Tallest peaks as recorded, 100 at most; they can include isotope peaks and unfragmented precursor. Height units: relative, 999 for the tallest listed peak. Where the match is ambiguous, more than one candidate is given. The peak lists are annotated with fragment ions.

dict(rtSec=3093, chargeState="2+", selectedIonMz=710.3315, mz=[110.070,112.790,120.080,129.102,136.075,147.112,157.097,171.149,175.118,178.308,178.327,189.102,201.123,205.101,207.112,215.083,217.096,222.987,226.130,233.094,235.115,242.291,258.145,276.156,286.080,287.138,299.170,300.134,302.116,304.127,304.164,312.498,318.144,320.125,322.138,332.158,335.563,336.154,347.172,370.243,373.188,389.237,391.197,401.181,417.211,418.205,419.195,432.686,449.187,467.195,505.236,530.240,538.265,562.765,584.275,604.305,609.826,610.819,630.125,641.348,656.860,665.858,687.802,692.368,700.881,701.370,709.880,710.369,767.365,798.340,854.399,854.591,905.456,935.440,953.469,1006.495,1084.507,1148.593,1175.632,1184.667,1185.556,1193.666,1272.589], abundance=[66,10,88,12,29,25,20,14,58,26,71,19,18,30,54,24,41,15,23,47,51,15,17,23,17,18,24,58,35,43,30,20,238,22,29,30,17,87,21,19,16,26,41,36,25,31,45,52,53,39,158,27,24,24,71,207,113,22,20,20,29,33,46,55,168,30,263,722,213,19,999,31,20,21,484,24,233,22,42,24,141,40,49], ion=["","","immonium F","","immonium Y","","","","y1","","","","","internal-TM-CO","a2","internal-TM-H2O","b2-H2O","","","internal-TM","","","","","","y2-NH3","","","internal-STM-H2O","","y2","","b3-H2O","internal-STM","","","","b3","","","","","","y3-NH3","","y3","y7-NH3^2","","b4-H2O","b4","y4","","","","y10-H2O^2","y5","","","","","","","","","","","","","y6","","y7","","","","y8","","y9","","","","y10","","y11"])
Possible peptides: {"FSTMVSYVSNER": "very high"}
Modified residues: none; Calculated mass: 1418.6500 Da; Error: -1.1 ppm; Explained intensity: 57%; Protein: Acyl-coenzyme A oxidase (FGENESH: predicted gene_11.7, A0A0K3CME7); Measured neutral mass: 1418.648 Da; Order not shown by the fragments: none

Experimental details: The study covers Yarrowia lipolytica and Rhodotorula toruloides. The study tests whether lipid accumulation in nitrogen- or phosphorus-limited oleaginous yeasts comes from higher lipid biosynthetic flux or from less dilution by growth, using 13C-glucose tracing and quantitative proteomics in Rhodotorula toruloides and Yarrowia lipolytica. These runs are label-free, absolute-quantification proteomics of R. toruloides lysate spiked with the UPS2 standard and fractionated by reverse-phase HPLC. Sample conditions: strain: IFO0880; material: cells; method: label-free data-dependent acquisition, Orbitrap Fusion Lumos. Protein cleavage by trypsin. Fragmentation used: HCD.